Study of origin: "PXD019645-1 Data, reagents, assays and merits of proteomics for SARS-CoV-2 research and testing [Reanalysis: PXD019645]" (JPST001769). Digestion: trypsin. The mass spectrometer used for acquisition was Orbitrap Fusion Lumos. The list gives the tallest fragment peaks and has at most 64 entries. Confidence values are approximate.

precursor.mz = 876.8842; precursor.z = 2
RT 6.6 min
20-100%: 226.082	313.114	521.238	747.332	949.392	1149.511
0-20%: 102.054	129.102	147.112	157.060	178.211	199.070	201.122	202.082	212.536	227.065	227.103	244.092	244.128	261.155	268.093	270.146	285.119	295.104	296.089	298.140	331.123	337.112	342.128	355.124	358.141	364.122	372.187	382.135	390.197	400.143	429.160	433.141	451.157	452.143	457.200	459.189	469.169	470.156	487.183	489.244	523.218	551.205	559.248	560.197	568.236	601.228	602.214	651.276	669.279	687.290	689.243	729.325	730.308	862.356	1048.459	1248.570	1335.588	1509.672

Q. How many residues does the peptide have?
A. The peptide has 16 residues.

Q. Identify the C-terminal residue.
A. K, that is, lysine.

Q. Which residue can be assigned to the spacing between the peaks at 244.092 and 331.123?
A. Between the peaks lies a gap of 87.031, matching serine (S), for which the residue mass is 87.032.

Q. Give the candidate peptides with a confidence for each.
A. ENSSSVTVSDPEMENK
Estimated probability: 99%

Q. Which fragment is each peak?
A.
m/z 102.054: a1
m/z 129.102: y1-H2O
m/z 147.112: y1
m/z 201.122: int VT
m/z 202.082: int NS
m/z 226.082: b2-H2O
m/z 227.065: b2-NH3
m/z 227.103: int PE
m/z 244.092: b2
m/z 244.128: y2-NH3
m/z 261.155: y2
m/z 313.114: b3-H2O
m/z 331.123: b3
m/z 342.128: int DPE
m/z 358.141: int PEM
m/z 372.187: y3-H2O
m/z 390.197: y3
m/z 400.143: b4-H2O
m/z 429.160: int SDPE
m/z 487.183: int PEME
m/z 521.238: y4
m/z 601.228: int PEMEN
m/z 687.290: b7-H2O
m/z 729.325: y6-H2O
m/z 730.308: y6-NH3
m/z 747.332: y6
m/z 862.356: y7
m/z 949.392: y8
m/z 1048.459: y9
m/z 1149.511: y10
m/z 1248.570: y11
m/z 1509.672: y14